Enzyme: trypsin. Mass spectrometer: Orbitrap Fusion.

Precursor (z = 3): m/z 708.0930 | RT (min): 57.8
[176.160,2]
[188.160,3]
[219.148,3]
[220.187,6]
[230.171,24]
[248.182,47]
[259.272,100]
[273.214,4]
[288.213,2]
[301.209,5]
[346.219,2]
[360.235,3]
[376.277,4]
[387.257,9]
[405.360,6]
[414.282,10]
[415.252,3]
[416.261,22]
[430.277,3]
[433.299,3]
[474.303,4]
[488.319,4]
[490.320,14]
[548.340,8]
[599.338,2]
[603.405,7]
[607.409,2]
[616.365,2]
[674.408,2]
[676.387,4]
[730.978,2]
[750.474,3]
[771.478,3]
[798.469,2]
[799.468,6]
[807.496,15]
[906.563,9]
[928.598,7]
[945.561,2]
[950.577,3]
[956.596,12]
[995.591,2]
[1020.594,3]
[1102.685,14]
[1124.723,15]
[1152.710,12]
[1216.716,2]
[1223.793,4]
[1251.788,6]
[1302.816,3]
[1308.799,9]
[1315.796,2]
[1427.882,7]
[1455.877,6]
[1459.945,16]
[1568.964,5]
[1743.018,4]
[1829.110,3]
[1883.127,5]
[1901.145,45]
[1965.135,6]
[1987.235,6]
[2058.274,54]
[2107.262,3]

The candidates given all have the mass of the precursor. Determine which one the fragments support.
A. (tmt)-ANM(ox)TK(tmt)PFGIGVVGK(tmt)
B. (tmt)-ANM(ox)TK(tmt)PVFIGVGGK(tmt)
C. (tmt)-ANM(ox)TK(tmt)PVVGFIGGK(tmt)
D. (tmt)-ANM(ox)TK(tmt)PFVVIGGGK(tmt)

Answer: C, (tmt)-ANM(ox)TK(tmt)PVVGFIGGK(tmt).

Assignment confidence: near certain, 99%
Fragment matches: cleaved tag 230.171; y10 1459.945; y6 807.496; y3 490.320; y9 1102.685; b5-CH4SO 956.596; a2 387.257; y7 906.563; y4 603.405; b10-CH4SO 1455.877; b8-CH4SO 1251.788; b11-CH4SO 1568.964; b1 301.209; a1 273.214; y1 376.277; y2 433.299; y5 750.474; b5 1020.594; b2 415.252; b7 1216.716; b8 1315.796; b4-CH4SO 599.338